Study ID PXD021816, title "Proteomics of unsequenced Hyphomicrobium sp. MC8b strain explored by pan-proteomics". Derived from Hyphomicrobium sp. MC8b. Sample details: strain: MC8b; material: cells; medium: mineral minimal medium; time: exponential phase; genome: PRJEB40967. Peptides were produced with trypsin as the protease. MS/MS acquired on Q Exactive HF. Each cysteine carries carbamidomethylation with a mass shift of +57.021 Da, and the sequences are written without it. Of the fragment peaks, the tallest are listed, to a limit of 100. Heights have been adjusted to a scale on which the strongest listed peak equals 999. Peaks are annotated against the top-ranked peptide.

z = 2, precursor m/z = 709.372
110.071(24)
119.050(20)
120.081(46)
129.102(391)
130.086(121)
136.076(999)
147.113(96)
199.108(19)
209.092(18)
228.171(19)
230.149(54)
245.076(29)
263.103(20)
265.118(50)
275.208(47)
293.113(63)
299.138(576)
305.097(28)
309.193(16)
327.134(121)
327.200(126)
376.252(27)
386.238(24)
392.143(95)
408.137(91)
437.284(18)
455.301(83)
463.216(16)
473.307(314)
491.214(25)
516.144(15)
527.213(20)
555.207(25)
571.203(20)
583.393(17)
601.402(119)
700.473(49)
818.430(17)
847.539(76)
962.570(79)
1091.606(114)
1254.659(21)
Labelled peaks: imm. F (120.081); y1-18 (129.102); y1-17 (130.086); imm. Y (136.076); y1 (147.113); internal PT (199.108); internal VK (228.171); internal TK (230.149); internal ED (245.076); internal DF (263.103); internal YE-28 (265.118); y2 (275.208); internal YE (293.113); a2 (299.138); internal KPT-18 (309.193); b2 (327.134); internal KPT (327.200); y3 (376.252); internal EDF (392.143); internal YED (408.137); y4-18 (455.301); y4 (473.307); internal EDFV (491.214); internal YEDF (555.207); b4 (571.203); y5-18 (583.393); y5 (601.402); y6 (700.473); y7 (847.539); y8 (962.570); y9 (1091.606)
Proposed peptide: YYEDFVKPTKK
Confidence in the match: very high
Competing matches: none
Modified residues: none; Elemental formula: C68H100N14O19; Monoisotopic mass: 1416.7289 Da; Matched intensity: 95%; Neutral mass: 1416.729 Da